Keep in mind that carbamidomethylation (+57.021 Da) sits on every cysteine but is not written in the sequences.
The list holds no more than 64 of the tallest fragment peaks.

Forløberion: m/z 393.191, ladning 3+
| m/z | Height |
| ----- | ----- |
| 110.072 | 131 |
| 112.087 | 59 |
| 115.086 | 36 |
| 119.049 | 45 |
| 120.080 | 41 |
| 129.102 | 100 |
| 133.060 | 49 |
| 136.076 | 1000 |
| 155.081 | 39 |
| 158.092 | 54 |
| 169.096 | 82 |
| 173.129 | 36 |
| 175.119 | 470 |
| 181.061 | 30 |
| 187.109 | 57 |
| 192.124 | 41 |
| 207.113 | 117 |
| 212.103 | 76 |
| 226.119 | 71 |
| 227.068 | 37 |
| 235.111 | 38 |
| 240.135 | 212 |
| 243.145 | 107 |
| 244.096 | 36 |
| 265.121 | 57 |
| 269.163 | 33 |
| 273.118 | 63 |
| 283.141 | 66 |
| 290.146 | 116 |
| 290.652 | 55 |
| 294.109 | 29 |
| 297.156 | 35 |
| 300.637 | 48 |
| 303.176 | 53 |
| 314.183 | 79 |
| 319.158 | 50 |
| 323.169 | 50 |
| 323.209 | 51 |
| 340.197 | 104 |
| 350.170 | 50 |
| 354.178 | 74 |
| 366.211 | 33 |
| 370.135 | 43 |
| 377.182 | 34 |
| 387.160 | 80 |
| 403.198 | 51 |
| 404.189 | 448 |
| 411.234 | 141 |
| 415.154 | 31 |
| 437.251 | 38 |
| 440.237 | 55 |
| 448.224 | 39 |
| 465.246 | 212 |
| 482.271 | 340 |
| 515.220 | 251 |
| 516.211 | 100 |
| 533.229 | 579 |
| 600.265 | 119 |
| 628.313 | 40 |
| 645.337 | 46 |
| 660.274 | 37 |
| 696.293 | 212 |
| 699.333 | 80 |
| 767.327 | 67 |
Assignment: KNPAAYENDR - 0.99
Chemical formula: C49H76N16O18
Calculated monoisotopic mass: 1176.5523 Da
Bond coverage: 8 of 9
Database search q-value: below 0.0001
Stretches of unproven order: K1-N2
Assignments:
136.076,imm. Y
533.229,y4
175.119,y1
404.189,y3
482.271,b5
515.220,y4-H2O
240.135,internal PAA
465.246,b5-NH3
696.293,y5
411.234,b4
290.146,y2
243.145,b2
340.197,b3
169.096,internal PA
387.160,y3-NH3
212.103,internal NP
354.178,internal NPAA
226.119,b2-NH3
767.327,y6
283.141,internal NPA
273.118,y2-NH3
112.087,imm. R-NH3
158.092,y1-NH3
403.198,internal PAAY
323.169,b6^2
645.337,b6
628.313,b6-NH3

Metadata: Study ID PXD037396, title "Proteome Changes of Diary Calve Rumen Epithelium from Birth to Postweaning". Sample source (organism): Bos taurus. The sample: strain: Holstein; material: rumen epithelium. Enzymatic digestion was performed using trypsin. Instrument: Q Exactive HF; fragmentation: HCD.